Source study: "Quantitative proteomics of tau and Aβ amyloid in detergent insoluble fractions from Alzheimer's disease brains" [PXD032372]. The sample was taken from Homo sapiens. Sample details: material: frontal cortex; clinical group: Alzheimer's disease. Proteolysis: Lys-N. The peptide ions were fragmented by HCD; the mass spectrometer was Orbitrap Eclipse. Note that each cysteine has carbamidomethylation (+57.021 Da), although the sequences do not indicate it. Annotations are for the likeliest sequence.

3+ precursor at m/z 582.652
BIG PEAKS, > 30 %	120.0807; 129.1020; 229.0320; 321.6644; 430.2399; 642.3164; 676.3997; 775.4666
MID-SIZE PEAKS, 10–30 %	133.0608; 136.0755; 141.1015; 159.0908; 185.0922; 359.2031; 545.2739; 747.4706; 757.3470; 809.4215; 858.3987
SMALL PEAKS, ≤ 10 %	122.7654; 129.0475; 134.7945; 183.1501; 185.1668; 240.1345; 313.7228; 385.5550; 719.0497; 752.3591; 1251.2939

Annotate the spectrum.
mz,ion
136.08,Y immonium
141.10,b(3)-H2O++
185.09,internal PS
321.66,y(6)++
359.20,y(3)
430.24,y(4)
545.27,y(5)
642.32,y(6)
676.40,b(6)
747.47,a(7)
757.35,y(7)
775.47,b(7)
858.40,y(8)

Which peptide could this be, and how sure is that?
GKLYTLVLTDPDAPSR
Confidence in the match: 99%

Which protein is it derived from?
Phosphatidylethanolamine-binding protein 1 (PEBP1, P30086), residues 61 to 76.

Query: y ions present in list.
y3, y4, y5, y6, y7 and y8.

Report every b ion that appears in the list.
b6 and b7.

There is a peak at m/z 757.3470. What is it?
m/z 757.3470 is assigned as y(7), that is, the last 7 residues (DPDAPSR), charge 1+.